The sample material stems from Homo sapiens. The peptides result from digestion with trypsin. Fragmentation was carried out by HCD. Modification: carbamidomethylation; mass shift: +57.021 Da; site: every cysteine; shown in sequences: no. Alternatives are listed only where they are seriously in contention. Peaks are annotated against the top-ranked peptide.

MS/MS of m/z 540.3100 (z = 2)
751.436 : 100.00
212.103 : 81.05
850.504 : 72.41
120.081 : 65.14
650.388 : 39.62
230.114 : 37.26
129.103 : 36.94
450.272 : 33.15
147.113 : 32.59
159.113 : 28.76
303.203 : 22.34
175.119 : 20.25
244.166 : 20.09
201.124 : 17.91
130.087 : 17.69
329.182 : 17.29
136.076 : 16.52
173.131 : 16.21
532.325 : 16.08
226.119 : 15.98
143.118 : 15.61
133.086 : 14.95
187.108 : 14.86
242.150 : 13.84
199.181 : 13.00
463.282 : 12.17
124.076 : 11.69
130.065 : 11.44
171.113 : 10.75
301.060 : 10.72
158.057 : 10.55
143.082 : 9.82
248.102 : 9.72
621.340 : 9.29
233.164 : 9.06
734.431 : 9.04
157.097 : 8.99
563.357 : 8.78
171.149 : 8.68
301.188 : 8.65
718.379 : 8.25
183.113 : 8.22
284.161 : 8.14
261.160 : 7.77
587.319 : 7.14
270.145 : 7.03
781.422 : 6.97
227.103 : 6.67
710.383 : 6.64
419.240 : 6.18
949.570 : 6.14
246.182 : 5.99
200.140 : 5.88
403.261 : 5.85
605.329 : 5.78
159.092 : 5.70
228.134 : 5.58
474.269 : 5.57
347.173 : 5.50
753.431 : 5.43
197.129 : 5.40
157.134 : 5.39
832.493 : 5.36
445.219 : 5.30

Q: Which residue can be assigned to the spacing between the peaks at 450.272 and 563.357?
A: Here the gap is 113.085, a match for leucine or isoleucine (L/I) with its residue mass of 113.084.

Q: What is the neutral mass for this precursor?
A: Taking the proton mass 1.00728 off the m/z and then multiplying by 2 gives 1078.605 Da.

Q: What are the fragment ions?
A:
* 147.113 = y1
* 246.182 = y2
* 303.203 = y3
* 450.272 = y4
* 563.357 = y5
* 650.388 = y6
* 751.436 = y7
* 850.504 = y8
* 949.570 = y9
* 230.114 = b2
* 329.182 = b3
* 129.103 = y1-H2O
* 130.087 = y1-NH3
* 832.493 = y8-H2O
* 212.103 = b2-H2O
* 301.188 = a3
* 157.097 = internal GV
* 183.113 = internal VT-H2O
* 201.124 = internal VT
* 233.164 = internal IF-CO
* 261.160 = internal IF
* 120.081 = imm. F

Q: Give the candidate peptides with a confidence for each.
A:
1) [Carbamyl]-SVVTSIFGVK (secure, 99%)

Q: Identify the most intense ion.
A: Peak m/z 751.436 -> y7: the last 7 residues (TSIFGVK), charge 1+.